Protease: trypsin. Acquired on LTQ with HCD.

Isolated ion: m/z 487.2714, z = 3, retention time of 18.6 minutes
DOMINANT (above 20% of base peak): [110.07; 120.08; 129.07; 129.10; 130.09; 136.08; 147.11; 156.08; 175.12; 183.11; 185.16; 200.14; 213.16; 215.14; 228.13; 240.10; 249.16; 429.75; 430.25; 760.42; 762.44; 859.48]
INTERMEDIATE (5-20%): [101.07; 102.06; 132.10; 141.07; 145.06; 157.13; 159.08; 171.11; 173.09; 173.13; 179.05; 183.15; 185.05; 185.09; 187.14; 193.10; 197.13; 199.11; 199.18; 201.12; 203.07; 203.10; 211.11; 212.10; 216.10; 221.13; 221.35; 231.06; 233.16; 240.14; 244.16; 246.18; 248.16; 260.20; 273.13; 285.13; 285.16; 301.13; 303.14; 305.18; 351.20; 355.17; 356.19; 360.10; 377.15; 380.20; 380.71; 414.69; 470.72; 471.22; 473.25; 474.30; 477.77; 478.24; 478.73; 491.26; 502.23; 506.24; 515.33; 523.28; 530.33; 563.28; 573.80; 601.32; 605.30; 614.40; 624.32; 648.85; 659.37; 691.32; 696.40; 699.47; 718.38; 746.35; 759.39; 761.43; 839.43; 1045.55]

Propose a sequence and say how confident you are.
LVTTADENKDLIK
Certainty: near certain

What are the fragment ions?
{"imm E": 102.06, "y1-H2O": 129.10, "y1-NH3": 130.09, "y1": 147.11, "a2": 185.16, "y3^2": 187.14, "b2": 213.16, "y2": 260.20, "y7^2": 430.25, "b9-NH3^2": 478.24, "y9^2": 523.28, "y10^2": 573.80, "b6": 601.32, "y11^2": 624.32, "y7": 859.48, "y9": 1045.55}

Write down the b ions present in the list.
b2 and b6.

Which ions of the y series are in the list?
y1, y2, y3, y7, y9, y10 and y11.

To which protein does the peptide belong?
Aspartate--tRNA ligase, chloroplastic/mitochondrial (At4g33760, F4JJT9), residues 186 to 198; it is shared, with other genes numbering 3.

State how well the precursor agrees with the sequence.
From the calculated m/z, 487.2716, an error of -0.4 ppm follows.